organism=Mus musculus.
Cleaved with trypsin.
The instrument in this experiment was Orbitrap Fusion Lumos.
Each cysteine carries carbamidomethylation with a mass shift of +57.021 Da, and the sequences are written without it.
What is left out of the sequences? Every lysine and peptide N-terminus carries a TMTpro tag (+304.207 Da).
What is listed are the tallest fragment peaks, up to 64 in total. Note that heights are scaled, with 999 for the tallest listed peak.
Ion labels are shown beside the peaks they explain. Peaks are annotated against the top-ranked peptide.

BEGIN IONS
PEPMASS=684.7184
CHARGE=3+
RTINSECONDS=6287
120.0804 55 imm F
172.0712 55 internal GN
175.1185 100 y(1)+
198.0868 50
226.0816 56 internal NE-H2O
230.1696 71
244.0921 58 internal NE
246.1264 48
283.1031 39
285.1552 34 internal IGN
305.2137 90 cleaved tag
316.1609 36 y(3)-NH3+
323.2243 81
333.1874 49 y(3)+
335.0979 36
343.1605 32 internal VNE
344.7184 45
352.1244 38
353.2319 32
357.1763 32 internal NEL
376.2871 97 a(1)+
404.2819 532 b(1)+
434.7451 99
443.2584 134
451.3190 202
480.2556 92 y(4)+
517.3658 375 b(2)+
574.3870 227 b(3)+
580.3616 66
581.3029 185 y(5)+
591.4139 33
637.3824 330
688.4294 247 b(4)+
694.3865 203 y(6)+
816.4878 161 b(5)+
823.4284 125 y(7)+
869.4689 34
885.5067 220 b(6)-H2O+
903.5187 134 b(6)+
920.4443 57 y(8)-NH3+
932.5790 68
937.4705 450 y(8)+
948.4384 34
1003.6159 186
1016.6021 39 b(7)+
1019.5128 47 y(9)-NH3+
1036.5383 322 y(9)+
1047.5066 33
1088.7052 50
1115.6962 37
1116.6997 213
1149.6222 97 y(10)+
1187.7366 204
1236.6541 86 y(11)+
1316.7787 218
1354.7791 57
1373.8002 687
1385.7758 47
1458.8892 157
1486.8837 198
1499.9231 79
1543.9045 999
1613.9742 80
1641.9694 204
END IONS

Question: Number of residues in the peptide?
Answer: Residues: 16.

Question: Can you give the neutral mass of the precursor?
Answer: Neutral mass: 2051.133 Da; formula: (m/z − 1.00728) × 3.

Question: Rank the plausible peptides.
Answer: VIGNQSLVNELTFSAR, very strong, 99%

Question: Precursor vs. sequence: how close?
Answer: The error is -0.1 ppm, given a calculated m/z of 684.7185.

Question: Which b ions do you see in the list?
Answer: b1, b2, b3, b4, b5, b6 and b7.